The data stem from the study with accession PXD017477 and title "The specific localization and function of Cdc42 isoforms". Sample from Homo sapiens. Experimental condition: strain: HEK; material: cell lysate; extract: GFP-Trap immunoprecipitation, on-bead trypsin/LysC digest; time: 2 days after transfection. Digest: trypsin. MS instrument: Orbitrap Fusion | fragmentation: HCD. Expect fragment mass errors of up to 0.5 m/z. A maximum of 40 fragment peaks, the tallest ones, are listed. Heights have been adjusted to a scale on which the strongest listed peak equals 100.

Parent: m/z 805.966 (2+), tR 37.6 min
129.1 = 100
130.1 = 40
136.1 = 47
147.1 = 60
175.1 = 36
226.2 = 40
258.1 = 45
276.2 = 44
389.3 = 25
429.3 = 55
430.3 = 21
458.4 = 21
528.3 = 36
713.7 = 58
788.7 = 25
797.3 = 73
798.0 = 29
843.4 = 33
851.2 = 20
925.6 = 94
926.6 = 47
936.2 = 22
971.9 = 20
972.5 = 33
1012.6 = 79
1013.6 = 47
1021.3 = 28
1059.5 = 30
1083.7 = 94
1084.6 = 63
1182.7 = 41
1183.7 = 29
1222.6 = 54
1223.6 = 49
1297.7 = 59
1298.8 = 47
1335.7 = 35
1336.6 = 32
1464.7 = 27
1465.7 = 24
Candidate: ANKDVASPLKELGLR
Match confidence: confident, 99%
Modifications: none | Chemical formula: C70H123N21O22 | Monoisotopic mass: 1609.9152 Da | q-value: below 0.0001 | Precursor neutral mass: 1609.917 Da | Residues the ladder does not order: A1-N2, P8-E11, L12-L14
Fragment ions: y1 at 175.1, b4 at 429.3, b4 iso1 at 430.3, y4 at 458.4, b5 at 528.3, y13++ at 713.7, precursor-H2O++ at 797.3, y8 at 925.6, y8 iso1 at 926.6, y9 at 1012.6, y9 iso1 at 1013.6, y10 at 1083.7, y10 iso1 at 1084.6, y11 at 1182.7, y11 iso1 at 1183.7, y12 at 1297.7, y12 iso1 at 1298.8